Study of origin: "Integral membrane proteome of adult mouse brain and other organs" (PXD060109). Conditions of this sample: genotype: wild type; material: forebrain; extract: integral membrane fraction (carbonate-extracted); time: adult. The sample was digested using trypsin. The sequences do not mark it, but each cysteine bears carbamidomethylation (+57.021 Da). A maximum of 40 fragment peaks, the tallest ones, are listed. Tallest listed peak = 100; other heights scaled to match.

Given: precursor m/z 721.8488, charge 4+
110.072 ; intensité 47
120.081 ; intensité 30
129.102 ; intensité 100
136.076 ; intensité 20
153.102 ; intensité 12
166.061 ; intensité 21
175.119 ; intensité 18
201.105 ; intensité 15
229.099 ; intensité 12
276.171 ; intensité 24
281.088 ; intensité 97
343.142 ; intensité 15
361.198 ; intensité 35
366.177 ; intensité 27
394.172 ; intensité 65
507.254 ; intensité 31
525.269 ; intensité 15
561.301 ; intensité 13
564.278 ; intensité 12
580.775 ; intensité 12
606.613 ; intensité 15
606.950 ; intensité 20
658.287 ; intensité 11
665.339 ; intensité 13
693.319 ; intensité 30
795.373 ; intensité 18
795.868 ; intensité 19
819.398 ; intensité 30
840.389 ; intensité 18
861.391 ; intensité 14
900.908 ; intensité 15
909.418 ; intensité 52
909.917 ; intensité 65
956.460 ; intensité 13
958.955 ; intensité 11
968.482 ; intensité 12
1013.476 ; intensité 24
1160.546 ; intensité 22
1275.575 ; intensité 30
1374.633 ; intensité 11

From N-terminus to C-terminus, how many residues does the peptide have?
24 residues in total.

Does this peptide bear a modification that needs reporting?
Yes, modified as follows: formylation on the N-terminus.

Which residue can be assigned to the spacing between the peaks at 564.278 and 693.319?
That is a gap of 129.041, so it matches glutamate (E) (residue mass 129.043).

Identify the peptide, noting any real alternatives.
(fo)-HDIIGEFKVPMNTVDFGHVTEEWR
Reliability: 90%
Other candidates: none

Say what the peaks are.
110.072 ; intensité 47 imm(H)
120.081 ; intensité 30 imm(F)
129.102 ; intensité 100 unknown
136.076 ; intensité 20 unknown
153.102 ; intensité 12 unknown
166.061 ; intensité 21 b1+
175.119 ; intensité 18 y1+
201.105 ; intensité 15 int(PM-CO)
229.099 ; intensité 12 int(PM)
276.171 ; intensité 24 int(FK)
281.088 ; intensité 97 b2+
343.142 ; intensité 15 int(PMN)
361.198 ; intensité 35 y2+
366.177 ; intensité 27 a3+
394.172 ; intensité 65 b3+
507.254 ; intensité 31 b4+
525.269 ; intensité 15 b9-H2O++
561.301 ; intensité 13 unknown
564.278 ; intensité 12 b5+
580.775 ; intensité 12 y9++
606.613 ; intensité 15 y15+++
606.950 ; intensité 20 y15+++ iso1
658.287 ; intensité 11 int(PMNTVD)
665.339 ; intensité 13 unknown
693.319 ; intensité 30 b6+
795.373 ; intensité 18 y13++
795.868 ; intensité 19 y13++ iso1
819.398 ; intensité 30 y6+
840.389 ; intensité 18 b7+
861.391 ; intensité 14 unknown
900.908 ; intensité 15 y15-NH3++
909.418 ; intensité 52 y15++
909.917 ; intensité 65 y15++ iso1
956.460 ; intensité 13 y7+
958.955 ; intensité 11 y16++
968.482 ; intensité 12 b8+
1013.476 ; intensité 24 y8+
1160.546 ; intensité 22 y9+
1275.575 ; intensité 30 y10+
1374.633 ; intensité 11 y11+